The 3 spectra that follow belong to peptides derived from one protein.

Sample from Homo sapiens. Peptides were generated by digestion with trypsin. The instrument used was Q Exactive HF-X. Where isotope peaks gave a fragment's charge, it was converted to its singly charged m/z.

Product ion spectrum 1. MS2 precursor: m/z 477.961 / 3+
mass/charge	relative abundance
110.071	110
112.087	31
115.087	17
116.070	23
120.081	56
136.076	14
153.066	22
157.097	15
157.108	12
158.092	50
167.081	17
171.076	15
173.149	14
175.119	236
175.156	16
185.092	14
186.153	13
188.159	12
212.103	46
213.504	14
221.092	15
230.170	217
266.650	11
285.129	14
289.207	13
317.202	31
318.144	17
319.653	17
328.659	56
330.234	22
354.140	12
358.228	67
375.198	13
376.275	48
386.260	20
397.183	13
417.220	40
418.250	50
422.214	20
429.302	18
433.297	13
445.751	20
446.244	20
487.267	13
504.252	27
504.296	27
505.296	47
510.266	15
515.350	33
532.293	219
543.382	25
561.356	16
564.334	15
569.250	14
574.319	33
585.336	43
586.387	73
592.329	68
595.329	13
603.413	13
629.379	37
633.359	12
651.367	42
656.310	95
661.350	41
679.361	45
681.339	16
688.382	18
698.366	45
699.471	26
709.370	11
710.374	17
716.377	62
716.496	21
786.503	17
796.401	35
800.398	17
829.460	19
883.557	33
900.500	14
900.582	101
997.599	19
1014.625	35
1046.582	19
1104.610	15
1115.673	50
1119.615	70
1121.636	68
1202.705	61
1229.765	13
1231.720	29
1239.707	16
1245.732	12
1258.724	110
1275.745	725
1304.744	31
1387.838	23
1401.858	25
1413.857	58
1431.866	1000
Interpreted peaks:
175.119	y1
603.413	y3
716.496	y4
900.582	y6
1014.625	y7
1115.673	y8
317.202	b1
418.250	b2
532.293	b3
716.377	b5
829.460	b6
900.500	b7
629.379	b8++
157.108	y1-H2O
158.092	y1-NH3
515.350	y2-NH3
586.387	y3-NH3
699.471	y4-NH3
786.503	y5-NH3
883.557	y6-NH3
997.599	y7-NH3
698.366	b5-H2O
289.207	a1
504.296	a3
688.382	a5
1431.866	prec
112.087	immonium R-NH3
230.170	whole tag
Proposed sequence: (tmt)-STNPSLAK(tmt)R, probability 0.99

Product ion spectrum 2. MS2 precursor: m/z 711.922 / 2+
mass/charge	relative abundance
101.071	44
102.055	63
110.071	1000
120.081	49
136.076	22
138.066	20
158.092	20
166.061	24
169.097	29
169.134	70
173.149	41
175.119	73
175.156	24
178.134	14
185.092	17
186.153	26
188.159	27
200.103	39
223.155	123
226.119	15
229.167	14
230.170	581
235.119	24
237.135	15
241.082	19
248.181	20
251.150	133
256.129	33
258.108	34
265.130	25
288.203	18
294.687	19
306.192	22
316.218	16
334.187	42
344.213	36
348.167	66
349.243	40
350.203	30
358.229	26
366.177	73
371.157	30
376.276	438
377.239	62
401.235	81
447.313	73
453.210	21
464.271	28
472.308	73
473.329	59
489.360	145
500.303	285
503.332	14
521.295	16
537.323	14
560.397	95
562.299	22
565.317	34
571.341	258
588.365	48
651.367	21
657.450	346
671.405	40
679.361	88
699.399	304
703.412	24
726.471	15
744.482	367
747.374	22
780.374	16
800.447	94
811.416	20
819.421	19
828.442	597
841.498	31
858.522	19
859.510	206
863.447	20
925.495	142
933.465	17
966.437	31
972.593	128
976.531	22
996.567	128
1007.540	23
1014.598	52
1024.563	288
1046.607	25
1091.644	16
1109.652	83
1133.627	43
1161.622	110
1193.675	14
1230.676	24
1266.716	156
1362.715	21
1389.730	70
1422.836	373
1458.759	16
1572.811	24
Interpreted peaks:
376.276	y1
447.313	y2
560.397	y3
744.482	y5
858.522	y6
1046.607	y8
377.239	b1
464.271	b2
565.317	b3
679.361	b4
863.447	b6
976.531	b7
726.471	y5-H2O
841.498	y6-NH3
349.243	a1
537.323	a3
651.367	a4
703.412	prec-NH3++
1422.836	prec
120.081	immonium F
230.170	whole tag
Proposed sequence: (tmt)-FSTNPSLAK(tmt), probability 0.99

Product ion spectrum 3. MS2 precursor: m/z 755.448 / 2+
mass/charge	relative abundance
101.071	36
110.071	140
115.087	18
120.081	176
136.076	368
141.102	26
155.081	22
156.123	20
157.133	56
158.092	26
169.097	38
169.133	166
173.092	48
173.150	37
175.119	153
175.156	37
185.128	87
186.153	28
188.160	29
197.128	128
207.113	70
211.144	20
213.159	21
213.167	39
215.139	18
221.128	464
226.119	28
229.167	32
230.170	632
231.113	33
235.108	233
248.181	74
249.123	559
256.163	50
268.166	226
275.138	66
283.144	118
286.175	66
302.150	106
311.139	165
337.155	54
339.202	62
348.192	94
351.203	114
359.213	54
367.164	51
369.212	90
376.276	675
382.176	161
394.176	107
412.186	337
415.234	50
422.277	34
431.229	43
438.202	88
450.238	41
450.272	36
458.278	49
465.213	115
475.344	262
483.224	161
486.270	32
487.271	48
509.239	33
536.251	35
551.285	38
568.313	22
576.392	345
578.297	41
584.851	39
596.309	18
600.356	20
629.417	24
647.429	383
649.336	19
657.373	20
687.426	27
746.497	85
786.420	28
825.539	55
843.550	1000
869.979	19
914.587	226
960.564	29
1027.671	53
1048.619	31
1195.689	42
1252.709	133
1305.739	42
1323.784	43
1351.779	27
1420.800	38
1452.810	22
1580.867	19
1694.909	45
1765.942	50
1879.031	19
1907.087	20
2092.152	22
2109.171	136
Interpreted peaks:
376.276	y1
475.344	y2
576.392	y3
647.429	y4
746.497	y5
843.550	y6
422.277	y6++
914.587	y7
1027.671	y8
249.123	b2
412.186	b3
483.224	b4
596.309	b5
629.417	y4-H2O
825.539	y6-H2O
231.113	b2-H2O
394.176	b3-H2O
465.213	b4-H2O
578.297	b5-H2O
649.336	b6-H2O
221.128	a2
568.313	a5
141.102	internal-AP-CO
155.081	internal-AT-H2O
157.133	internal-AL-CO
169.097	internal-AP
169.133	internal-PV-CO
173.092	internal-AT
185.128	internal-AL
197.128	internal-PV
207.113	internal-YA-CO
235.108	internal-YA
256.163	internal-ALA
268.166	internal-APV
283.144	internal-FY-CO
311.139	internal-FY
339.202	internal-APVA
348.192	internal-YAL
369.212	internal-PVAT
382.176	internal-FYA
120.081	immonium F
136.076	immonium Y
230.170	whole tag
Proposed sequence: TFYALAPVATVK(tmt), probability 0.99

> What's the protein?
Gastric triacylglycerol lipase (LIPF, P07098).

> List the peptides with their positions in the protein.
FSTNPSLAK (182-190), STNPSLAKR (183-191), TFYALAPVATVK (194-205).

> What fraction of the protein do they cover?
22 of the 398 residues, or 6%.